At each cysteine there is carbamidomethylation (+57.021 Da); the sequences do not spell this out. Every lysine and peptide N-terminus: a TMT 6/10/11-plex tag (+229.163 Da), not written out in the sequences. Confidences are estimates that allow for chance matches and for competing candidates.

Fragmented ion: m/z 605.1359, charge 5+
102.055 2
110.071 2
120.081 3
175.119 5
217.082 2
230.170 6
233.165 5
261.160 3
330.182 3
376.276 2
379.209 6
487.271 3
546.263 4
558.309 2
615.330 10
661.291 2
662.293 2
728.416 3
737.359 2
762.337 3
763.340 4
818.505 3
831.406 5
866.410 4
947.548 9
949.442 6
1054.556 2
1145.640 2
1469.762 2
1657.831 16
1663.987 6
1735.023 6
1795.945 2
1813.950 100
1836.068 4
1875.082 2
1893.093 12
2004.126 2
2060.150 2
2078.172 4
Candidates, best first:
- QEAGISEGQGTAGEEEEKKK (confidence 99%)
Theoretical neutral mass: 3020.6437 Da; Backbone bonds with an ion: 10 of 19; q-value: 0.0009; Species: Homo sapiens; Observed mass: 3020.643 Da
Peak identities:
102.055 2 <immonium E>
110.071 2 <none>
120.081 3 <none>
175.119 5 <none>
217.082 2 <none>
230.170 6 <intact tag>
233.165 5 <none>
261.160 3 <none>
330.182 3 <none>
376.276 2 <y1>
379.209 6 <none>
487.271 3 <b2>
546.263 4 <none>
558.309 2 <b3>
615.330 10 <b4>
661.291 2 <none>
662.293 2 <none>
728.416 3 <b5>
737.359 2 <none>
762.337 3 <none>
763.340 4 <none>
818.505 3 <none>
831.406 5 <none>
866.410 4 <none>
947.548 9 <none>
949.442 6 <none>
1054.556 2 <none>
1145.640 2 <none>
1469.762 2 <none>
1657.831 16 <none>
1663.987 6 <y8>
1735.023 6 <y9>
1795.945 2 <none>
1813.950 100 <none>
1836.068 4 <y10>
1875.082 2 <y11-18>
1893.093 12 <y11>
2004.126 2 <y12-17>
2060.150 2 <y13-18>
2078.172 4 <y13>

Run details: organism=Homo sapiens. Sample conditions: material: esophageal biopsy; multiplexed: Barrett's esophagus, paired adjacent normal and non-Barrett's control biopsies. The protease used was trypsin. Instrument: Q Exactive HF-X. Charge deconvolution was applied to those fragments whose charge was readable.